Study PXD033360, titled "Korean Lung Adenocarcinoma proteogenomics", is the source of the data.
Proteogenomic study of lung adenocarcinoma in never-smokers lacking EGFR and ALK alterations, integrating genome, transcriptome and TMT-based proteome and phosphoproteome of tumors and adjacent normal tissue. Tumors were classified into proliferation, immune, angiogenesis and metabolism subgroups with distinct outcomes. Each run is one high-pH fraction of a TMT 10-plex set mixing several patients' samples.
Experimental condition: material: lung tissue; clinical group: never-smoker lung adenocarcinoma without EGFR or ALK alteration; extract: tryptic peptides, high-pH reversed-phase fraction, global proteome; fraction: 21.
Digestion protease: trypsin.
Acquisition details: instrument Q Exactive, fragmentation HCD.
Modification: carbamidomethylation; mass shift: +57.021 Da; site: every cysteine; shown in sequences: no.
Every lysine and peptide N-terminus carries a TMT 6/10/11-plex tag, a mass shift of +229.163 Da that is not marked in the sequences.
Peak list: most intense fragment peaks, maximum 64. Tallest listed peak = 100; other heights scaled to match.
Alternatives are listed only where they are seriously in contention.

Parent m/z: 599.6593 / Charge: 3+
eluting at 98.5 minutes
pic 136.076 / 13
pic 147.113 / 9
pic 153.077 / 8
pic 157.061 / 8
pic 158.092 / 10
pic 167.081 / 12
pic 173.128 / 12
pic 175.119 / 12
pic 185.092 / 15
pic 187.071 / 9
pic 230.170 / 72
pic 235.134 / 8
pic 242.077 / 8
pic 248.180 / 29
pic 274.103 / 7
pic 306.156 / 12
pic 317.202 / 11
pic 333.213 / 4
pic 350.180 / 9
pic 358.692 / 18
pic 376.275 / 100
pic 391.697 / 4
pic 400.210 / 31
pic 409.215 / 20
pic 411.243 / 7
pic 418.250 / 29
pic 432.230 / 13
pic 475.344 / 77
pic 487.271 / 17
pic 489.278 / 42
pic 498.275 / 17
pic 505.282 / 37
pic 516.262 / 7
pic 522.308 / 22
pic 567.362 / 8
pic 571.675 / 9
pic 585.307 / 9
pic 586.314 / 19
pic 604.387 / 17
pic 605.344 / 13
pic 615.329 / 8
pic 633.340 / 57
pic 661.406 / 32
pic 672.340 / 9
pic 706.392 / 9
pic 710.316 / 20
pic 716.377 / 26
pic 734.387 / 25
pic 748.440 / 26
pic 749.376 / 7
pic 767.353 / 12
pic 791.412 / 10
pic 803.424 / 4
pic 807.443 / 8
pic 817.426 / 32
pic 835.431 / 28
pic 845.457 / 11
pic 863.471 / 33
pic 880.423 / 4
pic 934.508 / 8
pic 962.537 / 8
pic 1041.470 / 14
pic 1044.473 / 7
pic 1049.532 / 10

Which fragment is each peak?
376.275 y1, 475.344 y2, 604.387 y3, 661.406 y4, 748.440 y5, 863.471 y6, 962.537 y7, 317.202 b1, 418.250 b2, 505.282 b3, 633.340 b4, 734.387 b5, 835.431 b6, 934.508 b7, 1049.532 b8, 845.457 y6-H2O, 487.271 b3-H2O, 615.329 b4-H2O, 716.377 b5-H2O, 817.426 b6-H2O, 605.344 a4, 706.392 a5, 807.443 a6, 187.071 int(GE), 274.103 int(SGE), 230.170 tag ion

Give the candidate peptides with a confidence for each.
1. STSQTTVDSGEVK: secure, 99%